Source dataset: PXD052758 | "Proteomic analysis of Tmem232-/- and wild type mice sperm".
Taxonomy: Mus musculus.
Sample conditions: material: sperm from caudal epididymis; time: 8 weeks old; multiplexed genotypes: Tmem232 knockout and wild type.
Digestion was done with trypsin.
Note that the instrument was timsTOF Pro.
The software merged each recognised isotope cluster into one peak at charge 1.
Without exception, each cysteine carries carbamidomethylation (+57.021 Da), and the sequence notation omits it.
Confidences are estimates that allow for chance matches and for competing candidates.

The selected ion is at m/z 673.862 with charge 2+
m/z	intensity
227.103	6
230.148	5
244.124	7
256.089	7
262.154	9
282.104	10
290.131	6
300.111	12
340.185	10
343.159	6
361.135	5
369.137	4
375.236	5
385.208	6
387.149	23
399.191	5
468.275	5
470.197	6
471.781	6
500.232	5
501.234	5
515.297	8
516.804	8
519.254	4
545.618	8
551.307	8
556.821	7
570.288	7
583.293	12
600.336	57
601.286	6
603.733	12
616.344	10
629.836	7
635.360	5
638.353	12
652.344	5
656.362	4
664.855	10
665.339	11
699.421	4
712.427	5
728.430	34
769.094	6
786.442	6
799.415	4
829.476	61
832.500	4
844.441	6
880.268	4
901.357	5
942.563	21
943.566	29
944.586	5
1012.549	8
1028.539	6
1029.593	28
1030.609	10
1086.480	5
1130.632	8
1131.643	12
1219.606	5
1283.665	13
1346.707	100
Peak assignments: prec at 1346.71; y7 at 829.48; y5 at 600.34; y6 at 728.43; y9 at 1029.59; b4-H2O at 387.15; y8 at 942.56; prec-NH3++ at 665.34; int. PEL at 340.19; y11++ at 616.34; prec-H2O++ at 664.86; y9++ at 515.30; y10 at 1130.63; y9-NH3 at 1012.55; y10-H2O++ at 556.82; b8 at 844.44; a3 at 290.13; b6-H2O at 601.29; int. PE at 227.10; y8++ at 471.78; int. TK at 230.15; b5-H2O at 500.23
Sequence: DTTSLTKPELNK (prob. 0.99)
Molecular formula: C57H99N15O22
Monoisotopic mass: 1345.7089 Da
Explained intensity: 58%
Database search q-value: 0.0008
Protein: Fibrous sheath-interacting protein 2 (Fsip2, A2ARZ3)
Taxon: Mus musculus
Order not shown by the fragments: E9-K12